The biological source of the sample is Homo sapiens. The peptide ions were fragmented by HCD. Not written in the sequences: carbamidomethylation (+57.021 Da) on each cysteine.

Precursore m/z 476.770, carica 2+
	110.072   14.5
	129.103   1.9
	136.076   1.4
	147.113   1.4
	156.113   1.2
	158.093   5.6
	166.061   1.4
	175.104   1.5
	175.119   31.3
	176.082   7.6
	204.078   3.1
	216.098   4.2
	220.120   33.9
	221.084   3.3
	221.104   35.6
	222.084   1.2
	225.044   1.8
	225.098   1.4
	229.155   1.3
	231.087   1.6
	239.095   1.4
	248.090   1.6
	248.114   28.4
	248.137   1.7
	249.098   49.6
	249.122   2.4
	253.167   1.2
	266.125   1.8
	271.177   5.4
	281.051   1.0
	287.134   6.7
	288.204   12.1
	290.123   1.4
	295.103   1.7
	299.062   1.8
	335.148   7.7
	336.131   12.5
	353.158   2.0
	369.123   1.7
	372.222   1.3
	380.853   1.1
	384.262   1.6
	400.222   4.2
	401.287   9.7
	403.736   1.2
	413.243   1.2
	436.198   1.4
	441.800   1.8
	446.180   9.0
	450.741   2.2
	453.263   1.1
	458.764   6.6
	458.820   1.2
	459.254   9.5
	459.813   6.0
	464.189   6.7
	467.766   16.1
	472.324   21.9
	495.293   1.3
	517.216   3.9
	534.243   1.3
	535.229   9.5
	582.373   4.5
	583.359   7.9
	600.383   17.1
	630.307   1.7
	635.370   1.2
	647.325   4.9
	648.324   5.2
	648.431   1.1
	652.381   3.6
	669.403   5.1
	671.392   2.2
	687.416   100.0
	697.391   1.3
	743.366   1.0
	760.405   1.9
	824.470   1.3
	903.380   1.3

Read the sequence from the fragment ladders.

A neutral mass of 951.525 Da follows from the precursor at m/z 476.770 with charge 2+.

y series from the C-terminal end, starting value H2O + H+ (19.018):
y1 175.119: +156.101 = R
y2 288.204: +113.085 = L/I
y3 401.287: +113.083 = L/I
y4 472.324: +71.037 = A
y5 600.383: +128.059 = Q
y6 687.416: +87.033 = S
y7 824.470: +137.054 = H
Intact peptide (MH+) less the final y ion: 128.06 = Q

b ladder, read from the N-terminal end, beginning with a proton (1.007):
b2 266.125: +265.118 = a gap, perhaps H + Q
b3 353.158: +87.033 = S

The matching peptide is QHSQALLR; 951.525 Da is its calculated mass. The masses do not tell L from I, so that choice is not read from the ladders.

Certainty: secure, 99%
Peaks accounted for:
imm(H) 110.072
y1-NH3 158.093
y1 175.119
internal-SQ 216.098
internal-HS 225.098
b2-H2O 248.114
b2-NH3 249.098
b2 266.125
y2-NH3 271.177
internal-SQA 287.134
y2 288.204
b3-H2O 335.148
b3-NH3 336.131
b3 353.158
y3-NH3 384.262
internal-SQAL 400.222
y3 401.287
y7-H2O++ 403.736
b4-NH3 464.189
prec-H2O++ 467.766
y4 472.324
b5-H2O 534.243
b5-NH3 535.229
y5-NH3 583.359
y5 600.383
b6-H2O 647.325
y6-H2O 669.403
y6 687.416
b7-H2O 760.405
y7 824.470